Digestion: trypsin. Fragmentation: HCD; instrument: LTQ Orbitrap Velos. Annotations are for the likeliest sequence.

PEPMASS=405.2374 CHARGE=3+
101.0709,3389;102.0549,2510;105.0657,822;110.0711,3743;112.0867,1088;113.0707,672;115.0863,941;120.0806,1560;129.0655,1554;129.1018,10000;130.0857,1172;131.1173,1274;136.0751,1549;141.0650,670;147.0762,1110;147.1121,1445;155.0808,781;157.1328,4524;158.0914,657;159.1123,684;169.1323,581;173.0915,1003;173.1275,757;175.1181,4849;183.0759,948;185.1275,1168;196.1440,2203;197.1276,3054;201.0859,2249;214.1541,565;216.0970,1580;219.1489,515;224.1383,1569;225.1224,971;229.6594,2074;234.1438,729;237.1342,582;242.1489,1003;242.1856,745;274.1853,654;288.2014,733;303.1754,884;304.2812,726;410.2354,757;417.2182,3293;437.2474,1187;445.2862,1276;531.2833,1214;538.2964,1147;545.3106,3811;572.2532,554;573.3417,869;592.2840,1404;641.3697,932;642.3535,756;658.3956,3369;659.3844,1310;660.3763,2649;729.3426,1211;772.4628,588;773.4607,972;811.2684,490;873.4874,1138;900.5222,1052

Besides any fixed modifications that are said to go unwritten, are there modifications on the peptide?
No, none to report.

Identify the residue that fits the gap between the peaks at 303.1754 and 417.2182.
Here the gap is 114.0428, a match for asparagine (N) with its residue mass of 114.0429.

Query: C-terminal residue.
Arginine (R).

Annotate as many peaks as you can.
175.12 y1, 303.18 y2, 417.22 y3, 545.31 y4, 658.40 y5, 873.49 y7, 437.25 y7²⁺, 242.15 b2, 158.09 y1-NH3, 641.37 y5-NH3, 224.14 b2-H2O, 225.12 b2-NH3, 410.24 b4-H2O, 538.30 b5-H2O, 101.07 a1, 214.15 a2, 112.09 immonium R-NH3

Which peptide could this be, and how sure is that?
QLVSQLKNQR
Confidence: 99%